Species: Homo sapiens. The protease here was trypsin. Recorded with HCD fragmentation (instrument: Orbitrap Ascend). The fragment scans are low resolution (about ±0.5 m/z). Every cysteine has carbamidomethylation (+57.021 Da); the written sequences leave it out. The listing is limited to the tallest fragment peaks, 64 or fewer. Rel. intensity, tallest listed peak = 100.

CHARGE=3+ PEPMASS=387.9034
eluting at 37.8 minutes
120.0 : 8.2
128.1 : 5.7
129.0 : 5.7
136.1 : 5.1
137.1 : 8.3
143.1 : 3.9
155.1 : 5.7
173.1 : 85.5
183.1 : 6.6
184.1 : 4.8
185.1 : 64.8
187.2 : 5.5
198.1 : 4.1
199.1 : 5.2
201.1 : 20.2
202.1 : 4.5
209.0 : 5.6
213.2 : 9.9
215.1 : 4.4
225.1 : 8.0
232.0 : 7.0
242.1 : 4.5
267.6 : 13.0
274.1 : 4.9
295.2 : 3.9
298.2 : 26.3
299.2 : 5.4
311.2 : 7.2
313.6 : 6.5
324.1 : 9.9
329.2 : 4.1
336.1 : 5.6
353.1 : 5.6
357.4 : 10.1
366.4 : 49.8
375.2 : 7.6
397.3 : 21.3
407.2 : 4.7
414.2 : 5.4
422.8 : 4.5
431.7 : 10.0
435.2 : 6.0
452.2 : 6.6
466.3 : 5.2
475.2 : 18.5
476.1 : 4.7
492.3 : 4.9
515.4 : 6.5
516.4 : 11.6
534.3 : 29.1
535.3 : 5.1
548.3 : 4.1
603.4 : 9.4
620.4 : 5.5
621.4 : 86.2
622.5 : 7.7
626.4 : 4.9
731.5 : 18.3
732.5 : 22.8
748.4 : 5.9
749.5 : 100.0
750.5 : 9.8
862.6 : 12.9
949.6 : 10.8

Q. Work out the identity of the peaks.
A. 185.1 y1 +R[+10.0083]; 298.2 y2 +I; 397.3 y3 +V; 534.3 y4 +H; 267.6 y4++; 621.4 y5 +S; 749.5 y6 +Q; 862.6 y7 +I; 431.7 y7++; 949.6 y8 +S; 475.2 y8++; 213.2 b2 +VL; 516.4 y4-H2O; 603.4 y5-H2O; 731.5 y6-H2O; 732.5 y6-NH3; 366.4 y6-H2O++; 748.4 b7-NH3; 535.3 y4 isotope; 622.5 y5 isotope; 750.5 y6 isotope

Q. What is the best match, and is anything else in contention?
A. VLSIQSHVIR[+10.0083], high, 99%

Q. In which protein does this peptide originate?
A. Pyridoxal kinase (PDXK, O00764), residues 7 to 16.